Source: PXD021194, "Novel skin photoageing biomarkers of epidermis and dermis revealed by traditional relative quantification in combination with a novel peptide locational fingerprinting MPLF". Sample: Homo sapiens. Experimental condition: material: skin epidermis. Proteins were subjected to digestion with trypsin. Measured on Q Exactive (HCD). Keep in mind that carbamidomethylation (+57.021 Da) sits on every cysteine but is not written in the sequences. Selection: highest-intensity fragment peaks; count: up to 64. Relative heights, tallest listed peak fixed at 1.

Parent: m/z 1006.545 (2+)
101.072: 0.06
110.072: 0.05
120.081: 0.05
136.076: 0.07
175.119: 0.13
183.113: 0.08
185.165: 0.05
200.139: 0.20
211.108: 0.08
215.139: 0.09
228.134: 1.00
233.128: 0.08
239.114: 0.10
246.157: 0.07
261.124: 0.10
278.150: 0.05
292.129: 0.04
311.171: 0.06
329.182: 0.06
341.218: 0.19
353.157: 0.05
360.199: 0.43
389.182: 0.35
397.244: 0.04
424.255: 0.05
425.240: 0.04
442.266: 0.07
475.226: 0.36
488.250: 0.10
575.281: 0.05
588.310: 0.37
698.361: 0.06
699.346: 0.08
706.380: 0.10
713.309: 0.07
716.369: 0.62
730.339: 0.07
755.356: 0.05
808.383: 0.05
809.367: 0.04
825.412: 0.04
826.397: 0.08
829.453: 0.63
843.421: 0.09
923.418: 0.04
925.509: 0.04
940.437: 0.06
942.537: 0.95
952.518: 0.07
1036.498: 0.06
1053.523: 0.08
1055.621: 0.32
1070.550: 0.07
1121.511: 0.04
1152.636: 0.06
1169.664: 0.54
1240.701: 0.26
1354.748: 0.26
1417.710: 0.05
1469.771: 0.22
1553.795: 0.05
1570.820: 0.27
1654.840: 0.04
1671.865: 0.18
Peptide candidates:
#1 LNLTTDNANILLQIDNAR (prob. 99%)
Formula: C85H146N26O30
Calculated monoisotopic mass: 2011.0698 Da
Intensity explained: 82%
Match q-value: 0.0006
Neutral mass: 2011.075 Da
Termini: one end was not made by the enzyme
Stretches of unproven order: L1-N2
Identified fragments: 101.07 (immonium Q) | 175.12 (y1+) | 200.14 (a2+) | 211.11 (b2-NH3+) | 215.14 (int. LT) | 228.13 (b2+) | 246.16 (y2+) | 311.17 (int. NLT-H2O) | 329.18 (int. NLT) | 341.22 (b3+) | 360.20 (y3+) | 424.26 (b4-H2O+) | 425.24 (b4-NH3+) | 442.27 (b4+) | 475.23 (y4+) | 588.31 (y5+) | 698.36 (y6-H2O+) | 699.35 (y6-NH3+) | 716.37 (y6+) | 755.36 (b7-NH3+) | 825.41 (b8-H2O+) | 826.40 (b8-NH3+) | 829.45 (y7+) | 843.42 (b8+) | 925.51 (y8-NH3+) | 940.44 (b9-NH3+) | 942.54 (y8+) | 1053.52 (b10-NH3+) | 1055.62 (y9+) | 1070.55 (b10+) | 1152.64 (y10-NH3+) | 1169.66 (y10+) | 1240.70 (y11+) | 1354.75 (y12+) | 1469.77 (y13+) | 1553.80 (y14-NH3+) | 1570.82 (y14+) | 1654.84 (y15-NH3+) | 1671.87 (y15+)